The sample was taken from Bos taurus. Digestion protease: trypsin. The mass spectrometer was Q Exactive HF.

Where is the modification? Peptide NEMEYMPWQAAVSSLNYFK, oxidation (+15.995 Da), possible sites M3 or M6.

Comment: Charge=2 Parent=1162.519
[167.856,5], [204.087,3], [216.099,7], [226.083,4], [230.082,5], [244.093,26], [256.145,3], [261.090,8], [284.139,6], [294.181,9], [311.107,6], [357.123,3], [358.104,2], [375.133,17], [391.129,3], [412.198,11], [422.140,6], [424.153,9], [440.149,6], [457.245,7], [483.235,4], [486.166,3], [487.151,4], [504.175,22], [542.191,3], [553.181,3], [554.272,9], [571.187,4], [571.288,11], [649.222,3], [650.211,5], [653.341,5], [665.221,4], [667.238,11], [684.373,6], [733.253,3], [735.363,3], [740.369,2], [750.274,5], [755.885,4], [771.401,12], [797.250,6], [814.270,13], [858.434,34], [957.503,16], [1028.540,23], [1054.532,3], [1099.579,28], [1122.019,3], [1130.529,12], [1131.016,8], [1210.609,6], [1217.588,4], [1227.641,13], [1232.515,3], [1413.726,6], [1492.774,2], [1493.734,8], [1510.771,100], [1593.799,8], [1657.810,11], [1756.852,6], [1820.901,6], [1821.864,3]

b3 at 375.133, b4 at 504.175 and y14 at 1657.810 can be matched with the modification on M6, but not with it on M3. Modification site M6, peptide NEMEYM[Oxidation]PWQAAVSSLNYFK.

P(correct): 0.99
Peaks accounted for:
  1510.77 y13
  858.43 y7
  1099.58 y10
  244.09 b2
  1028.54 y9
  504.18 b4
  375.13 b3
  957.50 y8
  1227.64 y11
  814.27 b6
  1130.53 precursor-64(2+)
  771.40 y6
  1657.81 y14
  571.29 y4
  412.20 int PWQ
  667.24 b5
  424.15 int MEY
  294.18 y2
  554.27 int PWQAA
  1593.80 y14-64
  261.09 int EM
  1493.73 y13-17
  457.25 y3
  216.10 a2
  797.25 b6-17
  1413.73 y12
  440.15 int EYM[Oxidation]
  1210.61 y11-17
  311.11 int YM[Oxidation]
  422.14 int EYM[Oxidation]-18
  284.14 int PW
  684.37 y5
  653.34 int PWQAAV
  750.27 b6-64
  650.21 b5-17
  226.08 b2-18
  571.19 int MEYM[Oxidation]
  755.89 y13(2+)
  487.15 b4-17
  483.24 int PWQA
  486.17 b4-18
  357.12 b3-18
  256.15 int PW-28
  649.22 b5-18
  1492.77 y13-18
  358.10 b3-17